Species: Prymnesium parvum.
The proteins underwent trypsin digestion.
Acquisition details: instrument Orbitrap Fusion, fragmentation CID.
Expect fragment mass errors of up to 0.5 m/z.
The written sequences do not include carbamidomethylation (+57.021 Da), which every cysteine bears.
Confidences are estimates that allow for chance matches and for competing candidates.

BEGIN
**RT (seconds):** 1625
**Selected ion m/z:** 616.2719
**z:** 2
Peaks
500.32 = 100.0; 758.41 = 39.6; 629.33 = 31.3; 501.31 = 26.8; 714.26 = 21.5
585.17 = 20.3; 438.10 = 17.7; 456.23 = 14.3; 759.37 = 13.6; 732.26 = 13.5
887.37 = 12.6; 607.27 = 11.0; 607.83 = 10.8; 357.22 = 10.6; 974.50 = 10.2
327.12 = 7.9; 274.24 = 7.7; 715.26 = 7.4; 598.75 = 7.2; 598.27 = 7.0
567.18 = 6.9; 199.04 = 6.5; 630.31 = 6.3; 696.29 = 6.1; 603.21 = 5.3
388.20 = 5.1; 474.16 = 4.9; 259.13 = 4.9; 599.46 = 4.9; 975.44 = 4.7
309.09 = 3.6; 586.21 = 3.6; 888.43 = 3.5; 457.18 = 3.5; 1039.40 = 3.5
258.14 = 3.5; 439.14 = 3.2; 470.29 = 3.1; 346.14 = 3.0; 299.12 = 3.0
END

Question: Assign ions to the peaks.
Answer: 274.24 y2, 500.32 y4, 629.33 y5, 758.41 y6, 887.37 y7, 974.50 y8, 258.14 b3, 474.16 b5, 603.21 b6, 732.26 b7, 327.12 b4-H2O, 456.23 b5-H2O, 585.17 b6-H2O, 714.26 b7-H2O, 1039.40 b10-H2O, 607.27 precursor-H2O(2+), 501.31 y4+i, 586.21 b6-H2O+i, 630.31 y5+i, 715.26 b7-H2O+i, 759.37 y6+i, 888.43 y7+i, 975.44 y8+i

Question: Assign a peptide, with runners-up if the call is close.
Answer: EGASEEEPEVR (confident)

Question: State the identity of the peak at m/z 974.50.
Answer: The signal at m/z 974.50 corresponds to y8, namely the last 8 residues (SEEEPEVR), charge 1+.

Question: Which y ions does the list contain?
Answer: y2, y4, y5, y6, y7 and y8.

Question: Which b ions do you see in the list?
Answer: b3, b5, b6 and b7.

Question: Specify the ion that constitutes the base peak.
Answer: m/z 500.32, ion y4, the last 4 residues (PEVR), charge 1+.